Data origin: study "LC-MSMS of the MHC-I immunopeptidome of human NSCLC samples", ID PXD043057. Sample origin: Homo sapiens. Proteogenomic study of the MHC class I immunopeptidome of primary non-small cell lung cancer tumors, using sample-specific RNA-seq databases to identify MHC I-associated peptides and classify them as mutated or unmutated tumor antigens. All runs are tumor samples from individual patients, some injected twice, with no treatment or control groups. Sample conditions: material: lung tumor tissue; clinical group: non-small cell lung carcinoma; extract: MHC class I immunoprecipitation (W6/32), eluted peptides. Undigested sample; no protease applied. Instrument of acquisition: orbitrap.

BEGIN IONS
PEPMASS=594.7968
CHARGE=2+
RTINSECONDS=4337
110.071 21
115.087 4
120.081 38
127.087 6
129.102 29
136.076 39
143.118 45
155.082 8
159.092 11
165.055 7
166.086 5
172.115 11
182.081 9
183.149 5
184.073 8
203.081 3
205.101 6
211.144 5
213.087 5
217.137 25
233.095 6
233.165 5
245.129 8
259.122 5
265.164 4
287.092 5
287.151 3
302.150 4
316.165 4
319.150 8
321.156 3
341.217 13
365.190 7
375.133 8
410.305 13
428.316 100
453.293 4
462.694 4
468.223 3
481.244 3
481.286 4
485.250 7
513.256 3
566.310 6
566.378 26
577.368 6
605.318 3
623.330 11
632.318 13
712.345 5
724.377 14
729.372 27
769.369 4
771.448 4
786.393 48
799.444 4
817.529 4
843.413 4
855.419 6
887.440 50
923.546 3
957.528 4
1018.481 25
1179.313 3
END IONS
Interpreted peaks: 120.081 = immonium F; 127.087 = internal GP-CO; 136.076 = immonium Y; 143.118 = a2; 155.082 = internal GP; 182.081 = y1; 205.101 = internal MT-CO; 233.095 = internal MT; 245.129 = internal PF; 302.150 = b3; 321.156 = y2-NH3; 365.190 = y5 2+; 468.223 = y3-NH3; 485.250 = y3; 632.318 = y4; 712.345 = y5-NH3; 729.372 = y5; 769.369 = y6-NH3; 786.393 = y6; 887.440 = y7; 1018.481 = y8
First choice: GIMTGPFFRY (0.99)
Elemental formula: C57H81N13O13S
Calculated mass: 1187.5798 Da
Matched intensity: 46%
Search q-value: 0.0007
Source protein: Membrane-bound acylglycerophosphatidylinositol O-acyltransferase MBOAT7 (MBOAT7, Q96N66)
Residues: 161-170
Protein's organism: Homo sapiens
Precursor neutral mass: 1187.579 Da